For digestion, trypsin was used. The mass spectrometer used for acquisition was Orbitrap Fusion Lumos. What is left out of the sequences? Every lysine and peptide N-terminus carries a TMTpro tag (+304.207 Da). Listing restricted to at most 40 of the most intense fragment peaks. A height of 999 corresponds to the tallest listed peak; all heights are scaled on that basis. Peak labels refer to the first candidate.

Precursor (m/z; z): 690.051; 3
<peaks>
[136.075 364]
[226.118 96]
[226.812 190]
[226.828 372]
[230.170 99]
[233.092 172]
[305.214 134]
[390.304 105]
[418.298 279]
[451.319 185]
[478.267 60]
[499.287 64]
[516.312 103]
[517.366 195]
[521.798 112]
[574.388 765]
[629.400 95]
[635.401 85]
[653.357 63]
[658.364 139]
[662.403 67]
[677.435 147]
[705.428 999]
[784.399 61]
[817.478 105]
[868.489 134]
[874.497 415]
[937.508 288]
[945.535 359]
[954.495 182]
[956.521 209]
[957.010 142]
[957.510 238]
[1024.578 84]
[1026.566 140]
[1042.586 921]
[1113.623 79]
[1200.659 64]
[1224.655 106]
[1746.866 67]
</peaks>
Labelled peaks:
136.075,imm(Y)
226.118,int. PAG
305.214,whole tag
390.304,a1
418.298,b1
499.287,y4-NH3
516.312,y4
517.366,b2
521.798,y10 2+
574.388,b3
629.400,y5
677.435,a4
705.428,b4
817.478,y7
868.489,b5
874.497,y8
937.508,b6-H2O
945.535,y9
1024.578,y10-H2O
1026.566,b7
1042.586,y10
1113.623,y11
1200.659,y12
Top candidate: IVGMYSAPAGSTILIDR, near certain, 99%
Mods: only the fixed ones | Formula: C86[13C]7H155N21[15N]2O27S | Calculated mass: 2067.1359 Da | Bonds covered: 12 of 16 | Order taken from the database: S11-T12, L14-R17